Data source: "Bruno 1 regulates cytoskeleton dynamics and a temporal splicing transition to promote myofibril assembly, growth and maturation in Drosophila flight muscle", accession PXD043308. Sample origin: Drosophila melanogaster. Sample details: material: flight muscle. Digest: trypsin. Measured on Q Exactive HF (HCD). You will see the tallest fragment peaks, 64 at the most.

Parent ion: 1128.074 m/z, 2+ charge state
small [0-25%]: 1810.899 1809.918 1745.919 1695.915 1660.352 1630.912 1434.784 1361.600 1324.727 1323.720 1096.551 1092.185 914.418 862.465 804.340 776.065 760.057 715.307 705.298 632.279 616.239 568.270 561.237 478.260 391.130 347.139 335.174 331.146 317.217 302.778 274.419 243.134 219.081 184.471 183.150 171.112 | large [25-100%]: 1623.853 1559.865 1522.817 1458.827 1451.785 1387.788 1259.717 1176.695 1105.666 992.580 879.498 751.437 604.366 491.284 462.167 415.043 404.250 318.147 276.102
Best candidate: VAM(ox)QDATAQM(ox)ALLQFISSGLK (prob. 99%)
Chemical formula: C97H163N25O32S2 | Calculated monoisotopic mass: 2254.1337 Da | Explained intensity: 80% | From protein: Aconitate hydratase, mitochondrial (mAcon1, Q9VIE8) | Residues: 103-123 | Order taken from the database: V1-A2, G19-K21
Annotated peaks:
ion	m/z
b2	171.11
int AM(ox)	219.08
int M(ox)Q	276.10
y3	317.22
b3	318.15
int AM(ox)Q	347.14
int M(ox)QD	391.13
y4	404.25
int AM(ox)QD	462.17
y5	491.28
b5	561.24
b6-CH4SO	568.27
y6	604.37
b6	632.28
b7-H2O	715.31
y7	751.44
b8	804.34
y8-NH3	862.47
y8	879.50
b9-H2O	914.42
y9	992.58
y10	1105.67
y11	1176.70
y12	1323.72
y12 iso1	1324.73
y13-CH4SO	1387.79
y13-NH3	1434.78
y13	1451.79
y14-CH4SO	1458.83
y14	1522.82
y15-CH4SO	1559.87
y15	1623.85
y16-CH4SO	1630.91
y17	1809.92